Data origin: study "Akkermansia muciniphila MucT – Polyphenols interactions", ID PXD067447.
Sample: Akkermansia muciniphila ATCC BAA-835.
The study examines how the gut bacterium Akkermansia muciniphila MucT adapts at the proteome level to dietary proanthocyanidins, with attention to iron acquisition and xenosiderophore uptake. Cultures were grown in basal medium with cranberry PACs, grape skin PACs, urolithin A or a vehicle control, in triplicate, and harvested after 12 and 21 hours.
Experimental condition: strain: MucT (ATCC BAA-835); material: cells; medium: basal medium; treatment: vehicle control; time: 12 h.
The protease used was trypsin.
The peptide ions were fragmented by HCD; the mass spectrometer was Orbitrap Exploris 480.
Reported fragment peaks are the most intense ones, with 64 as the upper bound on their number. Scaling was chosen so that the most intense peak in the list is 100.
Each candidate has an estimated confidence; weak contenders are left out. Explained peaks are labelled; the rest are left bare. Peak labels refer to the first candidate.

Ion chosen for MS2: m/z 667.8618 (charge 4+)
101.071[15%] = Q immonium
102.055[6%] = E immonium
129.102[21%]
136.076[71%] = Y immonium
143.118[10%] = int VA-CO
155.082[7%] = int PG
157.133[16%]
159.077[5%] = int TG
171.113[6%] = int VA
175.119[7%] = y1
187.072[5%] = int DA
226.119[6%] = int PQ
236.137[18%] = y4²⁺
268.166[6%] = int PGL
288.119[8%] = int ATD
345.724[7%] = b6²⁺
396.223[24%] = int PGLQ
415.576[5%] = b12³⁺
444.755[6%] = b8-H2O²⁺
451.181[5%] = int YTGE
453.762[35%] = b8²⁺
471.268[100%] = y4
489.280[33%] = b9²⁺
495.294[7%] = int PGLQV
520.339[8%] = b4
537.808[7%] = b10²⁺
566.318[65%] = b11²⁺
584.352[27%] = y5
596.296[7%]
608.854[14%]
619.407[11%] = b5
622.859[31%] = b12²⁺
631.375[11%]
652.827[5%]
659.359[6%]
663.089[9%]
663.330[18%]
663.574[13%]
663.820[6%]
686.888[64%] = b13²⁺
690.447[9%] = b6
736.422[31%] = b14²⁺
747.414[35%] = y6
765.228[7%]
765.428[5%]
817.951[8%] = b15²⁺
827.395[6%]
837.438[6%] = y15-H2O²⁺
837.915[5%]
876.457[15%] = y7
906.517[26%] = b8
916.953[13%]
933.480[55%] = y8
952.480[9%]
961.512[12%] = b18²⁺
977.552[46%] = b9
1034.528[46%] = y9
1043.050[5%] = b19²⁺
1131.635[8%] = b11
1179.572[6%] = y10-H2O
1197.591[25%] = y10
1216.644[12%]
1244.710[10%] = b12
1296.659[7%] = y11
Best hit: HRLIVATDAPGLQVYTGEYLPQAR
Assignment confidence: confident
Mods: none | Formula: C120H190N34O35 | Calculated monoisotopic mass: 2667.4133 Da | Precursor mass error: +1.8 ppm | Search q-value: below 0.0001 | Organism: Akkermansia muciniphila | Observed mass: 2667.418 Da